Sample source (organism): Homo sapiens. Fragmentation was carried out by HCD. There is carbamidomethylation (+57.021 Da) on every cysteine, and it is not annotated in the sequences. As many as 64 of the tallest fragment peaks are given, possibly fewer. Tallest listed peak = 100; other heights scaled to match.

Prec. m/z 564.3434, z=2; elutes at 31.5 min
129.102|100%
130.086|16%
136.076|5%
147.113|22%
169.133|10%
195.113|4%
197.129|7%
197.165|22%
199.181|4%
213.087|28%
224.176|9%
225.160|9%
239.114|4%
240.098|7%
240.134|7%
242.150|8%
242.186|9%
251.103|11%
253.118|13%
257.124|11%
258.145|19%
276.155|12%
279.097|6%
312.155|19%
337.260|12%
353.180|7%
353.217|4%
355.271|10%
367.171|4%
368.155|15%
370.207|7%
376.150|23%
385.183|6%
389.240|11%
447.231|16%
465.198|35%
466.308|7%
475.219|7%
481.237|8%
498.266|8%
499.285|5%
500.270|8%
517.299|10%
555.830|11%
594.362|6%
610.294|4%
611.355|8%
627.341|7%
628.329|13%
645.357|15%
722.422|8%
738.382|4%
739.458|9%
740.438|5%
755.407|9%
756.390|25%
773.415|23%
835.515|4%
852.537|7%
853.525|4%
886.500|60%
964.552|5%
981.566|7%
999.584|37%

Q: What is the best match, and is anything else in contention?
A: KLIQQQLEK
Confidence in the match: high

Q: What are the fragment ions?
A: {"129.102": "y1-H2O", "130.086": "y1-NH3", "147.113": "y1", "224.176": "b2-H2O", "225.160": "b2-NH3", "242.150": "internal-IQ", "242.186": "b2", "257.124": "internal-QQ", "258.145": "y2-H2O", "276.155": "y2", "337.260": "b3-H2O", "355.271": "b3", "370.207": "internal-IQQ", "385.183": "internal-QQQ", "389.240": "y3", "498.266": "internal-IQQQ", "499.285": "y4-H2O", "500.270": "y4-NH3", "517.299": "y4", "555.830": "prec-NH3²⁺", "594.362": "b5-NH3", "627.341": "y5-H2O", "628.329": "y5-NH3", "645.357": "y5", "722.422": "b6-NH3", "755.407": "y6-H2O", "756.390": "y6-NH3", "773.415": "y6", "852.537": "b7", "886.500": "y7", "964.552": "b8-NH3", "981.566": "b8", "999.584": "y8"}

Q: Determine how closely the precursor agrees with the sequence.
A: Against the calculated m/z of 564.3428, the error is +1.1 ppm.

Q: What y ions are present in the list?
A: y1, y2, y3, y4, y5, y6, y7 and y8.

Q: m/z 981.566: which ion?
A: m/z 981.566 is due to b8, that is, the first 8 residues (KLIQQQLE), charge 1+.